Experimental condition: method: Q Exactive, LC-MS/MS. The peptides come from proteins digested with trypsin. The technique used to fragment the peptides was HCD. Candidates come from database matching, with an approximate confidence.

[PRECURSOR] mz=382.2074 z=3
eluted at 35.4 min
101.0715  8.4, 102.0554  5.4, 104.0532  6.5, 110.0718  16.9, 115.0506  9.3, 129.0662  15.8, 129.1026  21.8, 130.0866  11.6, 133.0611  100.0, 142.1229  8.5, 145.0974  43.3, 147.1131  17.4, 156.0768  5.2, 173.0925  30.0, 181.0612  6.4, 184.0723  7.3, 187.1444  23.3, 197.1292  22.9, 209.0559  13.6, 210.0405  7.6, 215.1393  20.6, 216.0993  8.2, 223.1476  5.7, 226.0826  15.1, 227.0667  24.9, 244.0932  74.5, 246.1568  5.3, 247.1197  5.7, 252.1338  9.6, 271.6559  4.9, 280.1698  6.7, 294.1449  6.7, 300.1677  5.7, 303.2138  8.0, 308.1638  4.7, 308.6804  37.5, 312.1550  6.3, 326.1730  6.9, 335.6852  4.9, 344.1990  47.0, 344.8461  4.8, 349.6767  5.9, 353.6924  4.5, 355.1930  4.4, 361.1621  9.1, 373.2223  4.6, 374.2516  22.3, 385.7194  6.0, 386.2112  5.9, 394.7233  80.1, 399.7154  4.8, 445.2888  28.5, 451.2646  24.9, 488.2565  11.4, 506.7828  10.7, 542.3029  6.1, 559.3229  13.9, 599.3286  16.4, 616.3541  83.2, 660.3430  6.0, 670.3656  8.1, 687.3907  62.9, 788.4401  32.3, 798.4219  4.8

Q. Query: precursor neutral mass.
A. M = (m/z − 1.00728) × 3 = 1143.600 Da.

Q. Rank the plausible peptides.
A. DQITAGNAARK
Confidence: almost certain, 99%

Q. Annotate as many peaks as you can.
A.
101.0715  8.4 Q immonium, 102.0554  5.4 unknown, 104.0532  6.5 unknown, 110.0718  16.9 unknown, 115.0506  9.3 unknown, 129.0662  15.8 internal AG, 129.1026  21.8 y1-H2O, 130.0866  11.6 y1-NH3, 133.0611  100.0 unknown, 142.1229  8.5 unknown, 145.0974  43.3 internal TA-CO, 147.1131  17.4 y1, 156.0768  5.2 unknown, 173.0925  30.0 internal TA, 181.0612  6.4 unknown, 184.0723  7.3 unknown, 187.1444  23.3 internal IT-CO, 197.1292  22.9 internal IT-H2O, 209.0559  13.6 unknown, 210.0405  7.6 unknown, 215.1393  20.6 internal IT, 216.0993  8.2 a2, 223.1476  5.7 y4(2+), 226.0826  15.1 b2-H2O, 227.0667  24.9 b2-NH3, 244.0932  74.5 b2, 246.1568  5.3 unknown, 247.1197  5.7 unknown, 252.1338  9.6 unknown, 271.6559  4.9 y5-NH3(2+), 280.1698  6.7 y5(2+), 294.1449  6.7 unknown, 300.1677  5.7 y6-NH3(2+), 303.2138  8.0 y2, 308.1638  4.7 unknown, 308.6804  37.5 y6(2+), 312.1550  6.3 unknown, 326.1730  6.9 unknown, 335.6852  4.9 y7-NH3(2+), 344.1990  47.0 y7(2+), 344.8461  4.8 unknown, 349.6767  5.9 unknown, 353.6924  4.5 unknown, 355.1930  4.4 unknown, 361.1621  9.1 unknown, 373.2223  4.6 unknown, 374.2516  22.3 y3, 385.7194  6.0 y8-H2O(2+), 386.2112  5.9 y8-NH3(2+), 394.7233  80.1 y8(2+), 399.7154  4.8 unknown, 445.2888  28.5 y4, 451.2646  24.9 y9(2+), 488.2565  11.4 unknown, 506.7828  10.7 y10-NH3(2+), 542.3029  6.1 y5-NH3, 559.3229  13.9 unknown, 599.3286  16.4 y6-NH3, 616.3541  83.2 y6, 660.3430  6.0 unknown, 670.3656  8.1 y7-NH3, 687.3907  62.9 y7, 788.4401  32.3 y8, 798.4219  4.8 unknown